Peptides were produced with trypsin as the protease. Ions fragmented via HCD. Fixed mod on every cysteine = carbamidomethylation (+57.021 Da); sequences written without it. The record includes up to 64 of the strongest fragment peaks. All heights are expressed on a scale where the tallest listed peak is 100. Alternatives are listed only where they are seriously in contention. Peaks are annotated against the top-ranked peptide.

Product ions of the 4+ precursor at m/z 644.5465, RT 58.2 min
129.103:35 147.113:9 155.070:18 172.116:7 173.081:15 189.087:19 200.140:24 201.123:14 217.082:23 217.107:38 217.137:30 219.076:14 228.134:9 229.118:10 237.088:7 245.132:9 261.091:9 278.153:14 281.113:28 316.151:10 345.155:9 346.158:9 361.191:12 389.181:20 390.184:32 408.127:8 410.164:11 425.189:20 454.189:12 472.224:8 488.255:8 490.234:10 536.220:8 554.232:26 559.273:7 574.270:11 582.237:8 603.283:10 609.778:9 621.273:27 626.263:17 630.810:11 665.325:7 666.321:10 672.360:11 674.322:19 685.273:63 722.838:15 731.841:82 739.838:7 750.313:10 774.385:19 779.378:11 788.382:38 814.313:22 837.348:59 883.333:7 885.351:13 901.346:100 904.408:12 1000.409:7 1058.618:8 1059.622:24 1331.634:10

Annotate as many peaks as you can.
y7 at 901.346, b13^2 at 731.841, y5 at 685.273, y7-CH4SO at 837.348, b14^2 at 788.382, y1-H2O at 129.103, a2 at 217.137, y5-CH4SO at 621.273, y4 at 554.232, internal SE at 217.082, y6 at 814.313, y3 at 425.189, internal SE-CO at 189.087, b6 at 674.322, b13-H2O^2 at 722.838, internal LS at 201.123, y2 at 278.153, b8 at 904.408, y3-CH4SO at 361.191, b10^2 at 574.270, b14-H2O^2 at 779.378, b11^2 at 630.810, y4-CH4SO at 490.234, y6-CH4SO at 750.313, internal DL at 229.118, internal DLS at 316.151, b5 at 603.283, b2 at 245.132, y1 at 147.113, internal EM at 261.091, internal MEM[Oxidation] at 408.127, y4-H2O at 536.220, b4 at 488.255, y7-H2O at 883.333, b12-H2O^2 at 665.325, y8 at 1000.409

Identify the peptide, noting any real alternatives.
MLKDDATEKDLSDLVSEMEM[Oxidation]MK
Conf.: 90%
Also possible: MLKDDATEKDLSDLVSEMEMM[Oxidation]K, 10%

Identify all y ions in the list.
y1, y2, y3, y4, y5, y6, y7 and y8.

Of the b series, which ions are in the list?
b2, b4, b5, b6, b8, b10, b11, b13 and b14.